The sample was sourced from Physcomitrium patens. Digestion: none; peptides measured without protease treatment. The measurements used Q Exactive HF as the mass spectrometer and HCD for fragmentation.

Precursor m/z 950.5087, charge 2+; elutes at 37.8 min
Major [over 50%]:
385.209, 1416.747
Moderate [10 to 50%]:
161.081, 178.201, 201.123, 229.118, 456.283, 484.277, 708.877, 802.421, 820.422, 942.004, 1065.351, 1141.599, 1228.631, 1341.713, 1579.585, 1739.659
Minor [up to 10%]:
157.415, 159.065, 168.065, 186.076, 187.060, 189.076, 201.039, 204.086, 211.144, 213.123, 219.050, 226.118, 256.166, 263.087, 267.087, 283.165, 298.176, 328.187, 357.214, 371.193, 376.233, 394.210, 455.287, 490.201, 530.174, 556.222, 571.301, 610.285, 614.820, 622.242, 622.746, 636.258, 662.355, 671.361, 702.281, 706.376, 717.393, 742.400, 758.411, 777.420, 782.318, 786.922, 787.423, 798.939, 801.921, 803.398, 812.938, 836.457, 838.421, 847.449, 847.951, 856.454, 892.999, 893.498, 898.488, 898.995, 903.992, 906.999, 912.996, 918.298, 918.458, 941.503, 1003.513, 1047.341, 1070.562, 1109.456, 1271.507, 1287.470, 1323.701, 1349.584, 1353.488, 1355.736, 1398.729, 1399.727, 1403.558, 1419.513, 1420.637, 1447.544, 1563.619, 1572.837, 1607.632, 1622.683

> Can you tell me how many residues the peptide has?
Residues: 19.

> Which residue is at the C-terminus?
G, glycine.

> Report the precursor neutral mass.
In daltons, 1899.003, from (m/z − 1.00728) × 2.

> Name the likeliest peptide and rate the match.
- DIVGVPTSKRTAEQAASLG | almost certain

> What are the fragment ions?
201.123 a2 | 229.118 b2 | 256.166 int. VGV | 298.176 int. VPT | 328.187 b3 | 357.214 a4 | 385.209 b4 | 456.283 a5 | 484.277 b5 | 708.877 y14^2+ | 758.411 y15^2+ | 777.420 b15^2+ | 786.922 y16^2+ | 787.423 y16^2+ isotope | 812.938 b16^2+ | 836.457 y17^2+ | 847.449 b17-H2O^2+ | 847.951 b17-H2O^2+ isotope | 856.454 b17^2+ | 892.999 y18^2+ | 893.498 y18^2+ isotope | 903.992 b18-H2O^2+ | 912.996 b18^2+ | 941.503 precursor-H2O^2+ | 942.004 precursor-NH3^2+ | 1003.513 y10 | 1398.729 y14-H2O | 1399.727 y14-NH3 | 1416.747 y14 | 1572.837 y16